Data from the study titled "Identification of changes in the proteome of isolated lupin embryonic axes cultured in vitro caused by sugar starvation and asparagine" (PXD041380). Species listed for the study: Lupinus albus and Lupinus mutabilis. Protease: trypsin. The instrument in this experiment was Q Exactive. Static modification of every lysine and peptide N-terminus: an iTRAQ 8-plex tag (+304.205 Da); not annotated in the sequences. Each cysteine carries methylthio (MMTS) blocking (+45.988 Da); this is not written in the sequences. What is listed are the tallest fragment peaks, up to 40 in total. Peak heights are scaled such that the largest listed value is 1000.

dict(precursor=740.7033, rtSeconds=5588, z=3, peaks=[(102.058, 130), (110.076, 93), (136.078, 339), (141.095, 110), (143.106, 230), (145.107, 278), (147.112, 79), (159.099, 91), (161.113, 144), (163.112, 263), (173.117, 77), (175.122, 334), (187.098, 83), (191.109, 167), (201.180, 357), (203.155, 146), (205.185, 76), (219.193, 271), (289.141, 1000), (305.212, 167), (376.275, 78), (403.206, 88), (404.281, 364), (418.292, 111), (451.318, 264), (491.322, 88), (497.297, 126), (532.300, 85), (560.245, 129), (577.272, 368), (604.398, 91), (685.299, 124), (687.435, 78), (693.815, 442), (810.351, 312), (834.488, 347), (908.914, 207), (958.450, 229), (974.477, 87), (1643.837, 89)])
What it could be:
- VSLTEPPEEEIDPCRR (90%)
Modifications: only the fixed ones; Molecular formula: C86[13C]7H154N25[15N]O32S2; Calculated monoisotopic mass: 2219.0869 Da; Precursor mass error: +0.5 ppm; Bond coverage: 6 of 15; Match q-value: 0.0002; Measured neutral mass: 2219.088 Da
What each peak is:
mz,ion
175.122,y1
289.141,y4(2+)
305.212,cleaved tag
404.281,b1
491.322,b2
560.245,y4-NH3
577.272,y4
604.398,b3
685.299,y11-NH3(2+)
687.435,b4-H2O
693.815,y11(2+)
834.488,b5
908.914,y15(2+)
1643.837,b12